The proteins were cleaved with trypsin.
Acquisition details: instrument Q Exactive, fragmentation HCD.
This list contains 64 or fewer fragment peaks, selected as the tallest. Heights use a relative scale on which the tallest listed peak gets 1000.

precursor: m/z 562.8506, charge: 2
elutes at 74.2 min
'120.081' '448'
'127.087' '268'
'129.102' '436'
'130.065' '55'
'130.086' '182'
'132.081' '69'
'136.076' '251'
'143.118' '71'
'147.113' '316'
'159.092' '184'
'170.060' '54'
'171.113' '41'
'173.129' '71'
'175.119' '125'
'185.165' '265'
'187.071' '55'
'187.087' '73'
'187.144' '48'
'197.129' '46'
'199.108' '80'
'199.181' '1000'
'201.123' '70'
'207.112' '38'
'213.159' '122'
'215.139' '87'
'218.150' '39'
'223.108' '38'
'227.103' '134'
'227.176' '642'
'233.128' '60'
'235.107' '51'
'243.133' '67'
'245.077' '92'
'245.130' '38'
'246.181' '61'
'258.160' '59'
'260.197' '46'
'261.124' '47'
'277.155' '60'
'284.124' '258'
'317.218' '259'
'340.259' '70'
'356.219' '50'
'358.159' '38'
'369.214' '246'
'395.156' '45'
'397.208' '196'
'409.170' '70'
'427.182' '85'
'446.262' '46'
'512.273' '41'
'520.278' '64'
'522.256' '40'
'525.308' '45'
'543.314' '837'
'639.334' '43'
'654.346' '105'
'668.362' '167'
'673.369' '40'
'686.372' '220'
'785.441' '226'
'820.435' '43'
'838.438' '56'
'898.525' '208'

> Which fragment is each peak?
y1 147.113 | y2 260.197 | y3 317.218 | y4 446.262 | y5 543.314 | y6 686.372 | y7 785.441 | y8 898.525 | b2 227.176 | b3 340.259 | y1-18 129.102 | y1-17 130.086 | y5-18 525.308 | y6-18 668.362 | a2 199.181 | GI-28 internal 143.118 | GI internal 171.113 | LV-28 internal 185.165 | EG internal 187.071 | PE-28 internal 199.108 | LV internal 213.159 | VE(me)-28 internal 215.139 | PE internal 227.103 | VE(me) internal 243.133 | PEG internal 284.124 | LVE(me) internal 356.219 | PEGI internal 397.208 | E(me)PEG internal 427.182

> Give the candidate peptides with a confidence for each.
LLLVE(me)PEGIK
Confidence: 90%

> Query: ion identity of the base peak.
The peak at m/z 199.181 is the ion a2, which here means the first 2 residues (LL), charge 1+, minus CO.

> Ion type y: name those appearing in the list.
y1, y2, y3, y4, y5, y6, y7 and y8.

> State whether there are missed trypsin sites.
It has none.

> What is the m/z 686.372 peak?
The signal at m/z 686.372 corresponds to y6, namely the last 6 residues (EPEGIK), charge 1+.